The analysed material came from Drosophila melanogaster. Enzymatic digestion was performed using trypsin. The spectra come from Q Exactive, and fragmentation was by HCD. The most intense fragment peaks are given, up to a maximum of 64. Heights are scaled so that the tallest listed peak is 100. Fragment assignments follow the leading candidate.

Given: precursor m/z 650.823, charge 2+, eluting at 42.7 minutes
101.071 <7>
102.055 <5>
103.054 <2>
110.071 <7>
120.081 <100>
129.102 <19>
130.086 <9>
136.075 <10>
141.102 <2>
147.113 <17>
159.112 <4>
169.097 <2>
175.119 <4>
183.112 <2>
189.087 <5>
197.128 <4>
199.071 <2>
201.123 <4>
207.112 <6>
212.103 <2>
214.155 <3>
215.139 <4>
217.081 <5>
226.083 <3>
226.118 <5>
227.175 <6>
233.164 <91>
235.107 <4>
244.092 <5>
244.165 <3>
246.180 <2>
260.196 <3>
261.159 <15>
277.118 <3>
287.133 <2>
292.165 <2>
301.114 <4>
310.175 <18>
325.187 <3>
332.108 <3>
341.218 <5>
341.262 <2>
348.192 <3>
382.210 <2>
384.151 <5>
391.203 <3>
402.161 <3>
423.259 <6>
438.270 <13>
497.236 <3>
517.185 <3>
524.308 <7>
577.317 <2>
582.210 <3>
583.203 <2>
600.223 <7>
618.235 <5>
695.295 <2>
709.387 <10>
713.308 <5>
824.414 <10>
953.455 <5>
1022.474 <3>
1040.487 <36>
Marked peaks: 147.113 y1+ | 310.175 y2+ | 423.259 y3+ | 524.308 y4+ | 709.387 y6+ | 824.414 y7+ | 953.455 y8+ | 1040.487 y9+ | 261.159 b2+ | 348.192 b3+ | 129.102 y1-H2O+ | 130.086 y1-NH3+ | 292.165 y2-H2O+ | 1022.474 y9-H2O+ | 233.164 a2+ | 183.112 internal-IS-H2O | 189.087 internal-SE-CO | 197.128 internal-TI-H2O | 199.071 internal-SE-H2O | 201.123 internal-IS | 215.139 internal-TI | 217.081 internal-SE | 287.133 internal-GQT | 301.114 internal-DGQ | 332.108 internal-SED | 402.161 internal-DGQT | 101.071 immonium Q | 102.055 immonium E | 120.081 immonium F | 136.075 immonium Y
Best match: FISEDGQTIYK (almost certain, 99%)
Modifications: none; Elemental formula: C59H89N13O20; Matched intensity: 76%; Bond coverage: 8 of 10; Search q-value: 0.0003; Source protein: SD10041p (IKKepsilon, Q86PE7); Protein's organism: Drosophila melanogaster; Residues whose order the peaks leave open: F1-I2, G6-Q7